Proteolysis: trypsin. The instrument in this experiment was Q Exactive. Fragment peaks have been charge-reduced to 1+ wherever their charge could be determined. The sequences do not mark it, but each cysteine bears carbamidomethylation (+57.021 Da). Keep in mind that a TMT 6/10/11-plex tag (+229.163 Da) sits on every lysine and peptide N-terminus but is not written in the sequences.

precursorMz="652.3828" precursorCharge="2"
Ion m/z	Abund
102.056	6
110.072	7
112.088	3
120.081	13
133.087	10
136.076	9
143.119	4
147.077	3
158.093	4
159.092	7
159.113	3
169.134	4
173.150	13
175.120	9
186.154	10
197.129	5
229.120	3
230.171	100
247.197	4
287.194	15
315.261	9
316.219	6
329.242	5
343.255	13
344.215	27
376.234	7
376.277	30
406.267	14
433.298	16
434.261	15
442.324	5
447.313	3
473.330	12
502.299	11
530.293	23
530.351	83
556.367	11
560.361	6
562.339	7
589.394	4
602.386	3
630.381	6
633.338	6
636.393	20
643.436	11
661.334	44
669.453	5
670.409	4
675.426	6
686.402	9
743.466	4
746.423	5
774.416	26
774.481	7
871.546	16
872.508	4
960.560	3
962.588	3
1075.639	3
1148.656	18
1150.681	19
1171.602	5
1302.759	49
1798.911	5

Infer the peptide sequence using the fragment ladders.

A neutral mass of 1302.751 Da follows from the precursor at m/z 652.3828 with charge 2+.

y ladder, read from the C-terminal end, beginning with water plus a proton (19.018):
y1 376.277: +357.259 = K(+229.16)
y2 433.298: +57.021 = G
y3 530.351: +97.053 = P
y4 643.436: +113.085 = L/I
y5 774.481: +131.045 = M
y6 960.560: +186.079 = W
Remainder from the last y ion to MH+: 343.20 = N with the terminal +229.16

b ions, from the N-terminus, starting at a proton (1.007):
b1 344.215: +343.208 = N with the terminal +229.16
b2 530.293: +186.078 = W
b3 661.334: +131.041 = M
b4 774.416: +113.082 = L/I
Taking water and the last b ion from MH+ leaves 511.33 = an unread stretch

matched_peptide = NWMIPGK; calculated_mass = 1302.752 Da. These steps cannot tell L from I.

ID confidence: very strong, 99%
Fragment matches:
376.28,y1
433.30,y2
530.35,y3
643.44,y4
774.48,y5
960.56,y6
344.22,b1
530.29,b2
661.33,b3
774.42,b4
316.22,a1
502.30,a2
633.34,a3
746.42,a4
159.09,imm. W
230.17,whole tag